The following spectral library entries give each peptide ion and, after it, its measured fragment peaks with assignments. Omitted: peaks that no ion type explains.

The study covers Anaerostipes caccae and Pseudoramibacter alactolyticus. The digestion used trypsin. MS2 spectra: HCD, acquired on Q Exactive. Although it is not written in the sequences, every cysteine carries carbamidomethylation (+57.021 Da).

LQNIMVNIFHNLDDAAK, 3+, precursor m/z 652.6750
(147.113,344) "y1"
(200.140,934) "y2-H2O"
(214.119,190) "int(VN)"
(218.151,155) "y2"
(225.124,500) "b2-NH3"
(228.134,572) "int(NI)"
(242.150,902) "b2"
(243.108,152) "int(QN)"
(245.131,135) "int(IM)"
(289.188,363) "y3"
(339.165,256) "b3-NH3"
(356.192,549) "b3"
(359.175,566) "int(NIM)"
(442.222,169) "y8²⁺"
(458.244,206) "int(NIMV)"
(515.757,186) "y9²⁺"
(629.318,330) "y11²⁺"
(678.847,682) "y12²⁺"
(744.370,801) "y13²⁺"
(746.372,575) "y7"
(800.914,311) "y14²⁺"
(857.929,436) "y15²⁺"
(883.433,999) "y8"
(913.460,244) "y16-NH3²⁺"
(1030.500,951) "y9"
(1240.619,214) "y11-NH3"
(1257.622,685) "y11"
(1356.692,453) "y12"
(1487.751,338) "y13"
Certainty: 0.99

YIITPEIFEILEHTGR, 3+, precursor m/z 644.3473
(136.076,732) "imm Y"
(227.102,531) "int(PE)"
(249.160,999) "a2"
(277.154,488) "b2"
(328.150,148) "int(TPE)"
(356.692,163) "y6²⁺"
(470.242,178) "y4"
(599.289,278) "y5"
(712.376,340) "y6"
(825.457,328) "y7"
(954.486,233) "y8"
(1101.553,697) "y9"
(1214.659,301) "y10"
(1440.755,239) "y12"
Certainty: 0.99

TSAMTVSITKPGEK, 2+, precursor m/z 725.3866
(129.102,275) "y1-H2O"
(171.076,366) "b2-H2O"
(189.086,104) "b2"
(230.150,195) "int(TK)"
(242.114,549) "b3-H2O"
(260.124,466) "b3"
(315.167,153) "y3-H2O"
(430.230,890) "y4"
(474.199,155) "b5-H2O"
(492.207,109) "b5"
(558.323,129) "y5"
(586.820,114) "y11-H2O²⁺"
(659.378,408) "y6"
(772.454,179) "y7"
(859.492,999) "y8"
(958.561,451) "y9"
(1059.602,618) "y10"
(1190.627,194) "y11"
Certainty: 0.99